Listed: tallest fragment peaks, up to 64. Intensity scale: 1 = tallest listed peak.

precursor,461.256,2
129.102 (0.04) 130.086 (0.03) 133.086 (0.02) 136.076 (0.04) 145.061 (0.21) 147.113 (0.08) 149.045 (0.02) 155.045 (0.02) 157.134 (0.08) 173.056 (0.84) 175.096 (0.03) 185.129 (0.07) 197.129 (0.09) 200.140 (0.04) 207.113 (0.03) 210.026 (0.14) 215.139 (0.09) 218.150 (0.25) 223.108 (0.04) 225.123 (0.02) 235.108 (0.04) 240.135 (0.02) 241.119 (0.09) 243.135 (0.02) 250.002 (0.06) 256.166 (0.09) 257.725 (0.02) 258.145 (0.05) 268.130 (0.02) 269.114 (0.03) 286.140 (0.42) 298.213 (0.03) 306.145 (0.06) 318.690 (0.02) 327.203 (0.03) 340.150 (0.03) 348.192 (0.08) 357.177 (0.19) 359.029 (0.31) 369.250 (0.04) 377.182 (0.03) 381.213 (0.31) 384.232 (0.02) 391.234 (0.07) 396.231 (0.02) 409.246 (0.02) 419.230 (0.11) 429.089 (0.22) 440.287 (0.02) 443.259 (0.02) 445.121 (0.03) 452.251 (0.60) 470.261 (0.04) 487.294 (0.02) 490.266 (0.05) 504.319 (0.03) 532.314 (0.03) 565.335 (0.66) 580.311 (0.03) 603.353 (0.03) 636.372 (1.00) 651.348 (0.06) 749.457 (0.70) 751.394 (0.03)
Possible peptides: {"(+43.01)-ELALAYAK": 0.55, "(+43.01)-EIALAYAK": 0.30}
Neutral mass: 920.497 Da
Assignments, taking the likeliest candidate:
- 147.113: y1
- 218.150: y2
- 381.213: y3
- 452.251: y4
- 565.335: y5
- 636.372: y6
- 318.690: y6++
- 749.457: y7
- 173.056: b1
- 286.140: b2
- 357.177: b3
- 470.261: b4
- 129.102: y1-H2O
- 130.086: y1-NH3
- 200.140: y2-H2O
- 268.130: b2-H2O
- 145.061: a1
- 258.145: a2
- 157.134: int(LA-CO)
- 185.129: int(LA)
- 207.113: int(AY-CO)
- 235.108: int(AY)
- 256.166: int(ALA)
- 298.213: int(LAL)
- 306.145: int(AYA)
- 348.192: int(LAY)
- 369.250: int(LALA)
- 419.230: int(ALAY)
- 136.076: immonium Y

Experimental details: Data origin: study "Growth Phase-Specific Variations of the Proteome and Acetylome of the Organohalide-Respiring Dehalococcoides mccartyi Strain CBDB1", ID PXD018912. Species sampled: Dehalococcoides mccartyi CBDB1. Urea lysis with freeze/thaw and sonication, DTT/IAA, trypsin digestion, C18 desalting; acetyl-lysine peptides enriched with PTMScan antibody beads; nanoLC C18 100 min gradient, Orbitrap Fusion or Q Exactive HF, HCD data-dependent acquisition. Sample details: strain: CBDB1; material: cells; medium: carbonate-buffered synthetic medium with acetate, hydrogen and 1,2,3-trichlorobenzene. The sample was digested using trypsin.